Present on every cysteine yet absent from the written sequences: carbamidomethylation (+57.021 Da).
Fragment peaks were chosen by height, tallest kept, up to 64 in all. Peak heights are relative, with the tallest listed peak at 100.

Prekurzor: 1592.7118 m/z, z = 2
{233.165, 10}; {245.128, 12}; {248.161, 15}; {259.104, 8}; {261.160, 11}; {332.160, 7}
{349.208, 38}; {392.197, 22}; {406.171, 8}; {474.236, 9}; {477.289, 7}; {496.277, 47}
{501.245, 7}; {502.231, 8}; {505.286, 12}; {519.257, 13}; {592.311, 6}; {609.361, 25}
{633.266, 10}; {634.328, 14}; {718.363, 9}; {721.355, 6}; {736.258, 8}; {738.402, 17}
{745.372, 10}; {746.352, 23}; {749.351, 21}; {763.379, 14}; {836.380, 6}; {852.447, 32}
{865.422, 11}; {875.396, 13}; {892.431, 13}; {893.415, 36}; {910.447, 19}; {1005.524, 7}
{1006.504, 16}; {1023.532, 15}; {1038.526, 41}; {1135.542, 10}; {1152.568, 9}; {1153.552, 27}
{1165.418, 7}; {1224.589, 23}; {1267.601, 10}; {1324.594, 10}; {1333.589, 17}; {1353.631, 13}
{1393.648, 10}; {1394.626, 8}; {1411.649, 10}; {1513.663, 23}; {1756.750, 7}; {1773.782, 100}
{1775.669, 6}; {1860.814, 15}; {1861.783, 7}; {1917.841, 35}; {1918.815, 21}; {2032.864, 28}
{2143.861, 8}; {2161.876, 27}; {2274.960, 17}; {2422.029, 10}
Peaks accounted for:
1773.782,y14
496.277,y4
1038.526,y8
349.208,y3
893.415,b8-NH3
1917.841,y16
852.447,y7
2032.864,y17
1153.552,y9
609.361,y5
1224.589,y10
746.352,b7-NH3
1513.663,y12
392.197,int(PFF)
749.351,int(PFFLED)
910.447,b8
738.402,y6
1333.589,y22++
1006.504,b9-NH3
1860.814,y15
248.161,y2
1023.532,b9
763.379,b7
634.328,int(PFFLE)
519.257,b5
892.431,b8-H2O
1353.631,y11
245.128,int(PF)
261.160,b2
1324.594,y22-H2O++
233.165,a2
1267.601,b11
1135.542,b10-NH3
1393.648,b13-H2O
1411.649,b13
745.372,b7-H2O
1152.568,b10
406.171,int(FGNS)
1394.626,b13-NH3
259.104,int(GNS)
736.258,int(PYCEAD)
502.231,b5-NH3
1005.524,b9-H2O
501.245,b5-H2O
332.160,int(SPF)
1756.750,y14-NH3
Proposed sequence: LFGNSPFFLEDGSPYCEADWNELFTTK
Assignment confidence: almost certain
Modifications: only the fixed ones; Formula: C147H202N32O46S; Monoisotopic mass: 3183.4172 Da; Mass error: -2.5 ppm; Explained intensity: 82%; Source protein: PDZ and LIM domain protein Zasp (PSYICH_LOCUS8488, A0A9P0CZ39); Location: 1464-1490; Taxon: Psylliodes chrysocephalus; Neutral mass: 3183.409 Da; Residues whose order the peaks leave open: L1-F2, G3-S5, P6-F7, P14-Y15, T26-K27

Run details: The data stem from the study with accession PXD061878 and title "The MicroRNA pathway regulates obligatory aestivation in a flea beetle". In terms of species, the sample is from Psylliodes chrysocephalus. Experimental condition: material: whole body, adult females (pool of 4). Digestion: trypsin. Recorded with HCD fragmentation (instrument: Q Exactive).